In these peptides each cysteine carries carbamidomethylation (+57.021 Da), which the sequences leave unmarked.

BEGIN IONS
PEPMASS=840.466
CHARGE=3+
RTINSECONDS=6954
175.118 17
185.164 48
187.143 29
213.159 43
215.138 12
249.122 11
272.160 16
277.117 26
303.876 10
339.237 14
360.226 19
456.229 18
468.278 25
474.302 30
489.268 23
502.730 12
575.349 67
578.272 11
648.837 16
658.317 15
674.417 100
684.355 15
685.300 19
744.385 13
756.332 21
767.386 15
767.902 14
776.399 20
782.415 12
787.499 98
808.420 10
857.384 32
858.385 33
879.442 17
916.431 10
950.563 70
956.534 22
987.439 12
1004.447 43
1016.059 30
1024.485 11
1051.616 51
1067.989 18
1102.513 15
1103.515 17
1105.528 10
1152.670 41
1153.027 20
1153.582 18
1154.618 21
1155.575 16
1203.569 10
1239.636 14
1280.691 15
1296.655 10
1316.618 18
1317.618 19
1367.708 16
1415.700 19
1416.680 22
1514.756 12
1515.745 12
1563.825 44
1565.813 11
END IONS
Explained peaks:
175.12 y1 +R
474.30 y4 +SVL
575.35 y5 +T
674.42 y6 +V
787.50 y7 +L
950.56 y8 +Y
1051.62 y9 +T
1152.67 y10 +T
1563.83 y15
782.42 y15++
1016.06 y19++
213.16 b2 +LV
360.23 b3 +F
489.27 b4 +E
956.53 b8
648.84 b12++
1367.71 b13 +A
684.36 b13++
776.40 b15-H2O++
185.16 a2
249.12 int. FE-CO
277.12 int. FE
339.24 int. PLK
468.28 int. EPLK
Suggested sequence: LVFEPLKEPGEGATTYLVTSVLR
Posterior probability: 99%
Also possible: none close
Modified residues: none
Elemental formula: C116H187N27O35
Calculated monoisotopic mass: 2518.3683 Da
Share of listed intensity explained: 56%
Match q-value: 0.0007
Cleavage: one end was not made by the enzyme

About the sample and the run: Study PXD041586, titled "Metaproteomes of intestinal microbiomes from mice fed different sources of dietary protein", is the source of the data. Sample conditions: strain: C57BL/6J; material: feces; treatment: 20% casein protein diet. Protein digestion was performed with trypsin. Acquisition: HCD on Q Exactive HF.